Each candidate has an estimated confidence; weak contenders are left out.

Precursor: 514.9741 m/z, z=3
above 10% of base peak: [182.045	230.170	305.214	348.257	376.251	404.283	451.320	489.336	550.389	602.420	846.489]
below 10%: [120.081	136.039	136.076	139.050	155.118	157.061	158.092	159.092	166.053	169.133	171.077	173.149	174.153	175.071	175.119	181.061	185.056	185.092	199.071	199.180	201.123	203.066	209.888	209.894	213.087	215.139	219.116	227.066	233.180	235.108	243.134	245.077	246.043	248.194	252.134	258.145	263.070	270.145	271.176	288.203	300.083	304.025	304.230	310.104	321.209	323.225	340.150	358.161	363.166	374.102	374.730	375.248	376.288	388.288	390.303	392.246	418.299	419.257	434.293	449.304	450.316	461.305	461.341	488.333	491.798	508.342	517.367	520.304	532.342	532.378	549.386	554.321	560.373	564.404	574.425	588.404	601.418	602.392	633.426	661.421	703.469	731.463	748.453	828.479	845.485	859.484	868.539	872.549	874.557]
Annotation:
  451.320 y1
  550.389 y2
  376.251 b1
  489.336 b2
  602.420 b3
  731.463 b4
  846.489 b5
  434.293 y1-NH3
  532.378 y2-H2O
  633.426 y3-CH4SO
  748.453 y4-CH4SO
  828.479 b5-H2O
  348.257 a1
  461.341 a2
  574.425 a3
  703.469 a4
  215.139 int. LE-CO
  227.066 int. ED-H2O
  243.134 int. LE
  245.077 int. ED
  263.070 int. DM[+15.9949]
  340.150 int. LED-H2O
  358.161 int. LED
  305.214 whole tag
Proposed peptide: [+304.2071]-AILEDM[+15.9949]VK[+304.2071]
Assignment confidence: 99%
PTMs: a TMTpro tag on the N-terminus, oxidation on M6 and a TMTpro tag on K8 | Molecular formula: C56[13C]14H121N11[15N]4O20S | Matched intensity: 60% | Bonds covered: 7 of 7 | From protein: Long-chain-fatty-acid--CoA ligase 1 (Acsl1, P18163) | Taxon: Rattus norvegicus

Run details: The sample under study is from Rattus norvegicus. Sample conditions: strain: Wistar (RjHan:WI), male; material: liver; fraction: 1. Proteolytic enzyme: trypsin. MS2 spectra: HCD, acquired on Q Exactive HF.